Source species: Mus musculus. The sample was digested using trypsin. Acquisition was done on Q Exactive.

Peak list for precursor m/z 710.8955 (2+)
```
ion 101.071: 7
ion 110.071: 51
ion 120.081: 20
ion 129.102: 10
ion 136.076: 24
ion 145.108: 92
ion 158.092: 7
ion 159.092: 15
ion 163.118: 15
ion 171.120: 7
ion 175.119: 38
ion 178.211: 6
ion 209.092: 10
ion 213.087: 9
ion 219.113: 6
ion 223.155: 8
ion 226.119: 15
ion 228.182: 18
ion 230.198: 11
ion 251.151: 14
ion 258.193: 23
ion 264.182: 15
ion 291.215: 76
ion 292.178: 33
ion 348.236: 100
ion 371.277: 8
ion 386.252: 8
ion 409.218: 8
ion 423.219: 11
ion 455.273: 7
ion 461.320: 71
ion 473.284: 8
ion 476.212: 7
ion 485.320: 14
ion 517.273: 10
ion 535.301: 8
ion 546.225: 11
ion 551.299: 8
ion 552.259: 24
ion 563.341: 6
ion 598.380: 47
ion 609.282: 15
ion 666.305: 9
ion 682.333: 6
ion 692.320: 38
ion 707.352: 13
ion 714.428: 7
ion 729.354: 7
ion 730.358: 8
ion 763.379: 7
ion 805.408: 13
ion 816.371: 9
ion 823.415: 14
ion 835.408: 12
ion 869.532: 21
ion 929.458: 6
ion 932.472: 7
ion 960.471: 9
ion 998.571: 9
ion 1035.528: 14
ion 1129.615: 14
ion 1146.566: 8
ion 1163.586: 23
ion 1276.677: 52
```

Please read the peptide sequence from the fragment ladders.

A precursor at m/z 710.8955 with charge 2+ means a neutral mass of 1419.776 Da.

From a start of water plus a proton (19.018), the y ions read from the C-terminal end:
y1 291.215: +272.197 = K(+144.10)
y2 348.236: +57.021 = G
y3 461.320: +113.084 = L/I
y4 598.380: +137.060 = H
y? 869.532: +271.152 = a gap (residues unknown)
y? 998.571: +129.039 = E
y? 1129.615: +131.044 = M
MH+ exceeds the last y ion by 291.17, corresponding to F with the terminal +144.10

b series, N-terminal residue first, counted from a proton (1.007):
b1 292.178: +291.171 = F with the terminal +144.10
b2 423.219: +131.041 = M
b3 552.259: +129.040 = E
b4 609.282: +57.023 = G
b6 823.415: +214.133 = a mass that would fit L/I + T
b7 960.471: +137.056 = H
Subtracting water and the last b ion from MH+: 442.30 = a gap (residues unknown)

From these steps alone: (+144.10)-FMEG{214.133}HLGK(+144.10). I and L are not distinguished.

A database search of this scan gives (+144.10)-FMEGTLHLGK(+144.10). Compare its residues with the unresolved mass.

214.133 = TL (calculated 214.132)
The peptide's calculated mass is 1419.779 Da.

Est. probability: 0.99
Fragment matches: 348.236 y2+; 145.108 intact tag; 291.215 y1+; 461.320 y3+; 110.071 imm H; 598.380 y4+; 692.320 b5-H2O+; 292.178 b1+; 552.259 b3+; 869.532 y7+; 120.081 imm F; 264.182 a1+; 609.282 b4+; 251.151 int LH; 1129.615 y9+; 823.415 b6+; 805.408 b6-H2O+; 423.219 b2+; 960.471 b7+; 998.571 y8+; 223.155 int LH-CO; 409.218 int GTLH; 932.472 a7+